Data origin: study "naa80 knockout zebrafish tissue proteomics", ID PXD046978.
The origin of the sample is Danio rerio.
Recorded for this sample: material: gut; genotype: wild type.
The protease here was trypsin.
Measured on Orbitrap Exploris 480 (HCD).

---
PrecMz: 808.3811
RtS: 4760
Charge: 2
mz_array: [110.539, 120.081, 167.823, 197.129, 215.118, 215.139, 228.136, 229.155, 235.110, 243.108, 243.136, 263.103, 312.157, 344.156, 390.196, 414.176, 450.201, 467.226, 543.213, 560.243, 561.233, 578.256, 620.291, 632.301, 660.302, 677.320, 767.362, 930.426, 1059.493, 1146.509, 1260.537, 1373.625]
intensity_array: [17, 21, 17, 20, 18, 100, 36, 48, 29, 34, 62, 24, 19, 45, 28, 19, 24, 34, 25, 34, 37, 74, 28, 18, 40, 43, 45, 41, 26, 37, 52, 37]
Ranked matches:
  EIINSEYFTEDQK: very strong
Monoisotopic mass: 1614.7413 Da
Share of listed intensity explained: 40%
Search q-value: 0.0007
Source protein: Plectin isoform X1 (plecb, A0A8M9PDC8)
Position in protein: 4314-4326
Residues whose order the peaks leave open: E1-I2, S5-E6, T9-E10, D11-K13
Ion assignments:
120.081,immonium F
215.139,a2
243.136,b2
390.196,y3
620.291,y5
767.362,y6
930.426,y7
1146.509,y9
1260.537,y10
1373.625,y11